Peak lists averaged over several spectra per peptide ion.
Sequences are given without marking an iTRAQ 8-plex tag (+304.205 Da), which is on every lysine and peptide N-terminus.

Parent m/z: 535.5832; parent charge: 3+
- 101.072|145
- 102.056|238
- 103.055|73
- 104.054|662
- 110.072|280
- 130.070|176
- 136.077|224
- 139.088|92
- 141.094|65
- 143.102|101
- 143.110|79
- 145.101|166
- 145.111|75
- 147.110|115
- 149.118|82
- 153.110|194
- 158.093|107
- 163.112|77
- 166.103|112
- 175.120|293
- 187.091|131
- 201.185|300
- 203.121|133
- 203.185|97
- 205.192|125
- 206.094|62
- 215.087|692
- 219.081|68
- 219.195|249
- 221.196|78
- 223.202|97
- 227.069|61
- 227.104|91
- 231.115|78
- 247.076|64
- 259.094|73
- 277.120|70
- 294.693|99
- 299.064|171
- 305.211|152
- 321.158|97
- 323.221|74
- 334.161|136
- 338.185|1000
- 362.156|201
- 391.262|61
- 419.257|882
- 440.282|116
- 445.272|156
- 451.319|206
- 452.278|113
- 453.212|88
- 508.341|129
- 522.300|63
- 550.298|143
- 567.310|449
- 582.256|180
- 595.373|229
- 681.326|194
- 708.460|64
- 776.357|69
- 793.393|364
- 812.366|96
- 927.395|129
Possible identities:
1) NMQDMVEDYR | 99%
PTMs: only the fixed ones
Theoretical neutral mass: 1603.7277 Da
Matched intensity: 48%
Bonds covered: 9 of 9
Stretches of unproven order: none
Assigned peaks: y(1)+ (175.120) | y(2)+ (338.185) | y(3)+ (453.212) | y(4)+ (582.256) | y(5)+ (681.326) | y(6)+ (812.366) | y(7)+ (927.395) | b(1)+ (419.257) | b(2)+ (550.298) | b(4)+ (793.393) | y(1)-NH3+ (158.093) | y(2)-NH3+ (321.158) | b(4)-NH3+ (776.357) | a(1)+ (391.262) | a(2)+ (522.300) | internal MV-CO (203.121) | internal DM-CO (219.081) | internal MV (231.115) | internal DM (247.076) | imm Q (101.072) | imm E (102.056) | imm M (104.054) | imm Y (136.077) | tag ion (305.211)

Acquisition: Sample: Escherichia coli. Fragmented by HCD.